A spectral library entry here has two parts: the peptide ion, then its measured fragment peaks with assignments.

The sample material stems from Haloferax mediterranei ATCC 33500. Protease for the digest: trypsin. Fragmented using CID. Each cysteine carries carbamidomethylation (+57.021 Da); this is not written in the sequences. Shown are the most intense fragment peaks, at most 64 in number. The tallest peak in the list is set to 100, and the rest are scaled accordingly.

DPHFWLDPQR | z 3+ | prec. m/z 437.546
* 86.096: 100 (Imm-L/I)
* 88.040: 6 (a1)
* 101.069: 5
* 109.075: 7
* 115.085: 7
* 130.067: 13
* 159.092: 10 (Imm-W)
* 161.082: 6
* 175.118: 7 (y1)
* 200.621: 53 (y3²⁺)
* 229.119: 8 (int LD)
* 232.085: 9
* 258.121: 6
* 270.641: 11
* 288.133: 8
* 289.621: 7
* 303.165: 7
* 314.147: 4
* 318.670: 7
* 328.645: 9
* 332.119: 10
* 338.207: 5
* 342.148: 7 (b5²⁺)
* 350.146: 14 (b3)
* 351.140: 6
* 360.862: 5
* 376.684: 16
* 377.840: 5
* 378.796: 6
* 378.854: 7
* 382.209: 7
* 383.202: 14 (y3-NH3)
* 384.695: 4
* 391.035: 7
* 396.884: 10
* 400.229: 93 (y3)
* 400.281: 6
* 401.224: 26
* 407.205: 12
* 422.215: 11
* 428.220: 9
* 434.204: 7
* 442.211: 8
* 454.202: 6
* 456.204: 20 (b7²⁺)
* 456.233: 7
* 456.695: 9
* 471.210: 4 (int HFW)
* 497.203: 15
* 499.197: 8
* 515.257: 14 (y4)
* 516.253: 4
* 564.184: 5
* 568.262: 6 (int PHFW)
* 584.277: 8
* 602.186: 6
* 653.335: 4
* 656.289: 5
* 683.300: 11 (b5)
* 684.294: 11
* 796.373: 8 (b6)
* 797.379: 8 (y6-NH3)
* 799.325: 6
* 911.407: 6 (b7)
Reliability: 98%

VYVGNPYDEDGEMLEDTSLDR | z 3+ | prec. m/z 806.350
* 56.048: 9
* 61.011: 14
* 72.079: 25 (Imm-V)
* 84.081: 16
* 86.095: 100 (Imm-L/I)
* 102.052: 21
* 104.052: 68 (Imm-M)
* 136.075: 9 (Imm-Y)
* 171.068: 11
* 175.117: 37 (y1)
* 187.073: 13
* 217.076: 10
* 217.138: 15
* 235.146: 27 (a2)
* 263.138: 36 (b2)
* 279.078: 9
* 290.144: 12 (y2)
* 296.648: 9
* 362.208: 24 (b3)
* 389.183: 8
* 403.224: 16 (y3)
* 465.724: 21 (y8-H2O²⁺)
* 474.719: 13
* 490.252: 25
* 505.193: 10 (int PYDE)
* 516.247: 9 (b5-NH3)
* 516.924: 10
* 533.269: 16 (b5)
* 591.299: 23 (y5)
* 638.625: 15
* 661.271: 9
* 670.286: 8
* 702.306: 8
* 706.339: 49 (y6)
* 707.331: 9
* 709.230: 10
* 713.303: 10
* 757.875: 10
* 761.313: 12
* 792.323: 11
* 793.373: 9 (b7)
* 809.854: 8
* 835.379: 69 (y7)
* 837.364: 9
* 912.438: 8
* 920.906: 11
* 925.844: 9
* 927.899: 9
* 930.438: 8 (y8-H2O)
* 938.847: 11
* 942.899: 17 (y16²⁺)
* 943.370: 11
* 948.458: 28 (y8)
* 949.428: 17
* 983.933: 8
* 1000.394: 8
* 1036.240: 9
* 1037.454: 8 (b9)
* 1077.968: 10 (y19²⁺)
* 1079.485: 12 (y9)
* 1209.510: 8 (b11)
* 1338.538: 26 (b12)
* 1382.614: 9
* 1469.596: 12 (b13)
Reliability: 99%